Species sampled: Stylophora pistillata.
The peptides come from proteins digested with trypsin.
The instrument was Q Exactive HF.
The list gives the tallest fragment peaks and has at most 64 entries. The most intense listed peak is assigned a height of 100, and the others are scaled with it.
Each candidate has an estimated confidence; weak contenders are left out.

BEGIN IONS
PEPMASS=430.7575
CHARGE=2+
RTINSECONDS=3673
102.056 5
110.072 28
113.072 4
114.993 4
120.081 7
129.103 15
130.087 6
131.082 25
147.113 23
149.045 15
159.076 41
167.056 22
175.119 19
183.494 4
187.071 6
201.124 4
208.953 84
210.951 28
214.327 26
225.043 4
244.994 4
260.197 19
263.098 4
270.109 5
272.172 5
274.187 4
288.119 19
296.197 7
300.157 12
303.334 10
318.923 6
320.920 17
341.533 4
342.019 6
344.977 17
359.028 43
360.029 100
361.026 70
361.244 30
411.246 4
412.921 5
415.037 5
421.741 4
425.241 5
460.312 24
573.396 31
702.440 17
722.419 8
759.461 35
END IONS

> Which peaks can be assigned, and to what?
| m/z | ion |
|---|---|
| 147.11 | y1 |
| 260.20 | y2 |
| 361.24 | y3 |
| 460.31 | y4 |
| 573.40 | y5 |
| 702.44 | y6 |
| 759.46 | y7 |
| 159.08 | b2 |
| 288.12 | b3 |
| 129.10 | y1-18 |
| 130.09 | y1-17 |
| 270.11 | b3-18 |
| 131.08 | a2 |
| 300.16 | internal-GEI |
| 102.06 | Imm-E |

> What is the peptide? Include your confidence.
1. TGEIVTIK, probability 0.99

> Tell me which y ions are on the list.
y1, y2, y3, y4, y5, y6 and y7.

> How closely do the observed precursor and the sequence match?
The computed m/z is 430.7580; the error is therefore -1.2 ppm.